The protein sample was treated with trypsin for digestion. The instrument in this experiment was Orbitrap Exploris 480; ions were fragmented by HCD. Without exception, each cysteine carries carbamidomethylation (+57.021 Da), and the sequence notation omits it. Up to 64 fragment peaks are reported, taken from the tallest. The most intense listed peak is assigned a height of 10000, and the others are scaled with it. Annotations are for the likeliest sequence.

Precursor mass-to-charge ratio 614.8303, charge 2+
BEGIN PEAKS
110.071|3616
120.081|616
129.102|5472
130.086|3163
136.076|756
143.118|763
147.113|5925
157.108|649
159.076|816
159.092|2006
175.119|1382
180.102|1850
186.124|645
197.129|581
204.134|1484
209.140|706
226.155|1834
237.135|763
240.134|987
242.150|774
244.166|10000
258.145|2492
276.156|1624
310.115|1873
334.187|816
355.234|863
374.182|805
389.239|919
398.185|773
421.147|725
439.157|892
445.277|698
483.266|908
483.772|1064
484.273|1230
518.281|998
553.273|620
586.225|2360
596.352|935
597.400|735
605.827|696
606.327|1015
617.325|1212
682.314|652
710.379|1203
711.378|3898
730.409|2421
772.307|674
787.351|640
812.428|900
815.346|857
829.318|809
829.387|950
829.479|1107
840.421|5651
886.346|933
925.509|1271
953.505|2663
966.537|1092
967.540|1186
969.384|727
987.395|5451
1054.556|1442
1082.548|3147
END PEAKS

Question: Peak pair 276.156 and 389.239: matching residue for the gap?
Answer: Between the peaks lies a gap of 113.083, matching leucine or isoleucine (L/I), for which the residue mass is 113.084.

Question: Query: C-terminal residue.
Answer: It is lysine (K).

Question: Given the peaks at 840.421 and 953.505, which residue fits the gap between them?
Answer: The gap is 113.084, which matches leucine or isoleucine (L/I), residue mass 113.084.

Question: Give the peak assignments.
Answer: 147.113 y1 +K | 276.156 y2 +E | 389.239 y3 +L | 518.281 y4 +E | 483.266 b4 | 596.352 b5 +L | 711.378 b6 +D | 840.421 b7 +E | 953.505 b8 +L | 1082.548 b9 +E | 129.102 y1-H2O | 130.086 y1-NH3 | 258.145 y2-H2O | 812.428 a7 | 925.509 a8 | 1054.556 a9 | 605.827 p-H2O 2+ | 606.327 p-H2O 2+ M+1

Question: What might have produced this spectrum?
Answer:
#1 RTPQLDELEK (secure, 99%)
Probable second peptide in the scan: IM[Oxidation]HVIGDLQGK, charge 2, m/z 613.83; its peaks: 204.134 y2 | 398.185 b3 | 445.277 y4 | 617.325 y6 | 730.409 y7 | 829.479 y8 | 966.537 y9